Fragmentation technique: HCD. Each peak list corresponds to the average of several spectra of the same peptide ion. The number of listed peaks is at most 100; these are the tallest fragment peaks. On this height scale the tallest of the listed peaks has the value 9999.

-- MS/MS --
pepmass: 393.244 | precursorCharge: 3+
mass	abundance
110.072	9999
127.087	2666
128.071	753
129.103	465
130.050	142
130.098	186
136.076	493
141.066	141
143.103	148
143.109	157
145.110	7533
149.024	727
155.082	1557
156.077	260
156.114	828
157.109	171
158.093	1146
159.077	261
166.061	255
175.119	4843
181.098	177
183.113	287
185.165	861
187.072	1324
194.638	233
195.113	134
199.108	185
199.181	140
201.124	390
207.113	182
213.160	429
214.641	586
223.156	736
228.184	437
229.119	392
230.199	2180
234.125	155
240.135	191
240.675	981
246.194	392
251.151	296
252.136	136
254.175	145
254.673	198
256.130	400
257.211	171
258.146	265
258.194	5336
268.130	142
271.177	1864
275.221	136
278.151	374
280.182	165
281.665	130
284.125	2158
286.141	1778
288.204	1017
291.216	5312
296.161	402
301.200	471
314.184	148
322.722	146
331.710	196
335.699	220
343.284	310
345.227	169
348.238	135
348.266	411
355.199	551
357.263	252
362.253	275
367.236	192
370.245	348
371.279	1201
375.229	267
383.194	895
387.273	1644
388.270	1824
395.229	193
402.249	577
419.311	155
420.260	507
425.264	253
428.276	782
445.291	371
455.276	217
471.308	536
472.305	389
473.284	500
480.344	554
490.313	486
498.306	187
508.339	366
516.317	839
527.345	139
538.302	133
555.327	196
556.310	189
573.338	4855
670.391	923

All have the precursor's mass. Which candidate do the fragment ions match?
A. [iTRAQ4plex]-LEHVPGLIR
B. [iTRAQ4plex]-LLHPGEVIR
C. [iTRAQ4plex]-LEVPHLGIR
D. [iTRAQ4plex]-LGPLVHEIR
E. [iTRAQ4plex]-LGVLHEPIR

B = [iTRAQ4plex]-LLHPGEVIR. Matched b and y ion counts: 3 for A, 12 for B, 4 for C, 3 for D and 3 for E.

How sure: secure
Explained peaks: immonium H at 110.072, intact tag at 145.110, b1 at 258.194, y5 at 573.338, y1 at 175.119, internal PG-28 at 127.087, a1 at 230.199, internal PGE at 284.125, y2-17 at 271.177, internal GEV at 286.141, y3 at 387.273, internal PG at 155.082, internal GE at 187.072, b2 at 371.279, y1-17 at 158.093, y2 at 288.204, y6 at 670.391, internal PGEV at 383.194, internal VI-28 at 185.165, y4 at 516.317, internal LH-28 at 223.156, a3 at 480.344, internal VI at 213.160, internal EV at 229.119, internal EV-28 at 201.124, b3 at 508.339, y3-17 at 370.245, a2 at 343.284, internal LH at 251.151, internal GE-28 at 159.077, y6^2+ at 335.699, b3^2+ at 254.673, b5^2+ at 331.710, y5-18 at 555.327, y5-17 at 556.310, y4-18 at 498.306, y1-18 at 157.109, internal GEV-18 at 268.130